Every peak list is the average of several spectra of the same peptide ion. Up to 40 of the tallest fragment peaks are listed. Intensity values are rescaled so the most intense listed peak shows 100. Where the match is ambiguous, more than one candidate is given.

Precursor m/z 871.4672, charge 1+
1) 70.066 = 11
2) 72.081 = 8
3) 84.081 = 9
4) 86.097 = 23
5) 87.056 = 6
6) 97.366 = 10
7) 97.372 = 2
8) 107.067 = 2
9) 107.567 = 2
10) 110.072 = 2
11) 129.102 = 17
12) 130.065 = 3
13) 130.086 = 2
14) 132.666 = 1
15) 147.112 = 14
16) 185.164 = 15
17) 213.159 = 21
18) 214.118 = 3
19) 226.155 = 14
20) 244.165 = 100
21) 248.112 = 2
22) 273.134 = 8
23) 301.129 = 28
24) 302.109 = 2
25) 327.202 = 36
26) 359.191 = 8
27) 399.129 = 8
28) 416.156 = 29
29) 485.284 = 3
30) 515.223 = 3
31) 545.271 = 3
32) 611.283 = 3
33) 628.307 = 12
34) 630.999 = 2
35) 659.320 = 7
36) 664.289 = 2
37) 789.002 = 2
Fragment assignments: 70.066 -> imm. P; 72.081 -> imm. V; 84.081 -> imm. K-NH3; 86.097 -> imm. L/I; 87.056 -> imm. N; 129.102 -> y1-H2O; 147.112 -> y1; 185.164 -> a2; 213.159 -> b2; 214.118 -> VN internal; 226.155 -> y2-H2O; 244.165 -> y2; 273.134 -> NW-CO internal; 301.129 -> NW internal; 302.109 -> WD internal; 327.202 -> b3; 359.191 -> y3; 416.156 -> NWD internal; 515.223 -> VNWD internal; 545.271 -> y4; 611.283 -> b5-NH3; 628.307 -> b5; 659.320 -> y5
Sequences that fit: {"LVNWDPK": 0.99}
PTMs: none | Cleavages seen: 5 of 6 | Organism: Escherichia coli

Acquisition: The material is from Escherichia coli. MS2 fragmentation method: HCD.